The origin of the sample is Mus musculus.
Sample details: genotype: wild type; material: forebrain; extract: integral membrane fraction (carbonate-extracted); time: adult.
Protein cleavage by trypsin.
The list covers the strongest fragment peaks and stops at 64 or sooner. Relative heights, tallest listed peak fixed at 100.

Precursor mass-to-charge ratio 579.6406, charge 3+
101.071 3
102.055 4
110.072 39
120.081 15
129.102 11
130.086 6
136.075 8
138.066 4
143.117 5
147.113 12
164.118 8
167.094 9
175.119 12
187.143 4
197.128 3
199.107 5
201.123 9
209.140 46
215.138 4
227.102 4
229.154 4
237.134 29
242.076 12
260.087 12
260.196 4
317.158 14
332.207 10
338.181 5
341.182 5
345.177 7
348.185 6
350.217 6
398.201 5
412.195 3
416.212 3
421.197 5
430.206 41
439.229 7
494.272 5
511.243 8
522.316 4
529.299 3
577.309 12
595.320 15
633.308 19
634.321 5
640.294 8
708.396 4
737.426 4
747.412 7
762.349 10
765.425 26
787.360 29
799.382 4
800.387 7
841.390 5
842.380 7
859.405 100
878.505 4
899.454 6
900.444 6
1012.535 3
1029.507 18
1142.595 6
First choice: HVLSGTLGIPEH[Carbamidomethyl]TYR
Probability correct: 90%
Competing matches: none
Modifications: carbamidomethylation on H12; Chemical formula: C77H121N23O23; Calculated monoisotopic mass: 1735.9006 Da; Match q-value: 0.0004; Protein match: Thy-1 membrane glycoprotein (Thy1, P01831); Taxon: Mus musculus; Precursor neutral mass: 1735.900 Da
Peak identities:
175.12	y1
338.18	y2
439.23	y3
633.31	y4
317.16	y4(2+)
762.35	y5
859.41	y6
430.21	y6(2+)
1029.51	y8
1142.60	y9
237.13	b2
350.22	b3
494.27	b5
595.32	b6
708.40	b7
765.43	b8
878.51	b9
841.39	y6-18
842.38	y6-17
421.20	y6-18(2+)
332.21	b3-18
577.31	b6-18
747.41	b8-18
209.14	a2
737.43	a8
187.14	int. TL-28
197.13	int. TL-18
199.11	int. PE-28
201.12	int. LS
215.14	int. TL
227.10	int. PE
102.06	immonium E
110.07	immonium H
136.08	immonium Y